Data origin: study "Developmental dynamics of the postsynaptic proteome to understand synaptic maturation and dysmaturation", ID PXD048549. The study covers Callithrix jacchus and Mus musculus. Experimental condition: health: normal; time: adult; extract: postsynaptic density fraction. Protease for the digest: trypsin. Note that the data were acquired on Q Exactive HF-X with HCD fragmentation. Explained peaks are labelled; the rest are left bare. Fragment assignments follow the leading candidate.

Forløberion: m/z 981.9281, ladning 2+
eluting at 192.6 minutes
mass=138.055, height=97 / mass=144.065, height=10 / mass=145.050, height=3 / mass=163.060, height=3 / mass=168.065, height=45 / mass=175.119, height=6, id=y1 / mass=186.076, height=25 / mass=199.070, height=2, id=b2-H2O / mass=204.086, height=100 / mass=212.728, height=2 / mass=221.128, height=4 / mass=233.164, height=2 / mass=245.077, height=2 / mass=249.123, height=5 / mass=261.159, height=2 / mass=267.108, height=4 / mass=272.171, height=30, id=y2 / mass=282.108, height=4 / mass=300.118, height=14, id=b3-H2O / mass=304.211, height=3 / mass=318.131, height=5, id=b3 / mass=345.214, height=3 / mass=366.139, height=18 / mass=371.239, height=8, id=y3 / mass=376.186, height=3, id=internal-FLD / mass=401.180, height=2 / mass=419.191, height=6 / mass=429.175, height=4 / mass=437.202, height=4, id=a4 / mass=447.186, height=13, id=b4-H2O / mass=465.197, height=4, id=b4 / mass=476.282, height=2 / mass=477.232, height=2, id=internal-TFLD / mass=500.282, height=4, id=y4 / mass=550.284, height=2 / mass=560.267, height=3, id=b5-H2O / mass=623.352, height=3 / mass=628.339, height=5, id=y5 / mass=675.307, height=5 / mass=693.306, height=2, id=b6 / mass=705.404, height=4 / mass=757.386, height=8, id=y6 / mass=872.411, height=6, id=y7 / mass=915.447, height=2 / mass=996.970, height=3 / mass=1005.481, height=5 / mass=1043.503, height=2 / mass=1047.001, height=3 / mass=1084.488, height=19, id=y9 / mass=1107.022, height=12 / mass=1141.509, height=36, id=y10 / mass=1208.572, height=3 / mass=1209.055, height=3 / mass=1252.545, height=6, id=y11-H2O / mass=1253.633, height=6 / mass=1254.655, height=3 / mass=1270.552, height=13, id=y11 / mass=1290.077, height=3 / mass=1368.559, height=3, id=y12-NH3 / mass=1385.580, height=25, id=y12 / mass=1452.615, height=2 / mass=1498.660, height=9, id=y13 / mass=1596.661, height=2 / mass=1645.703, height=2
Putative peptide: ESTFLDEGPDDEQEVPR [secure, 99%]
Monoisotopic mass: 1961.8490 Da; Matched intensity: 36%; Cleavages seen: 13 of 16; Protein match: Microtubule associated protein 1A (MAP1A, F7HYN0); Protein positions: 1966-1982; Species: Callithrix jacchus; Measured neutral mass: 1961.842 Da